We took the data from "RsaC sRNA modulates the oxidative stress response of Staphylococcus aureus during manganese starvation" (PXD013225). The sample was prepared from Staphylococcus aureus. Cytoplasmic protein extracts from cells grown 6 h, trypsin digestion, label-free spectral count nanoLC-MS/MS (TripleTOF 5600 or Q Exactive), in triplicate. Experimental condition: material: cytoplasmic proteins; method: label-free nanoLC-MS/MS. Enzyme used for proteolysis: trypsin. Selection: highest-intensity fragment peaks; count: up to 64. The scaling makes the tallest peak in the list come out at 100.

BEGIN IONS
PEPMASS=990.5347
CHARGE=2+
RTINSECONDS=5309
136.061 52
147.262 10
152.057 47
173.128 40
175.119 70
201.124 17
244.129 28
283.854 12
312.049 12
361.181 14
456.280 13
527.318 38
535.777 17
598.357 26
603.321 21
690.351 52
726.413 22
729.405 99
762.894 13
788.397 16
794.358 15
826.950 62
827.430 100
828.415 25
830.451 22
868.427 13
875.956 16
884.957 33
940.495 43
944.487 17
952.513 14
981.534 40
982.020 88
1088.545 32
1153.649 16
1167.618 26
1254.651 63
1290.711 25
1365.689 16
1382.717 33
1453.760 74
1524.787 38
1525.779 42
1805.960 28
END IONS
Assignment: LVDKAAQSNLIHSNKADR (confident, 99%)
Modifications: none
Precursor error: +0.0 ppm
Intensity explained: 60%
Cleavages seen: 12 of 17
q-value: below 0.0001
Taxon: Staphylococcus aureus
Marked peaks: 175.119 is y(1), 361.181 is y(3), 603.321 is y(5), 690.351 is y(6), 940.495 is y(8), 1167.618 is y(10), 1254.651 is y(11), 1382.717 is y(12), 1453.760 is y(13), 1524.787 is y(14), 762.894 is y(14)(2+), 826.950 is y(15)(2+), 456.280 is b(4), 527.318 is b(5), 598.357 is b(6), 726.413 is b(7), 1153.649 is b(11), 1290.711 is b(12), 1805.960 is b(17), 1365.689 is y(12)-NH3, 875.956 is y(16)-NH3(2+), 981.534 is p-H2O(2+), 982.020 is p-NH3(2+), 244.129 is int DK, 1525.779 is y(14) M+1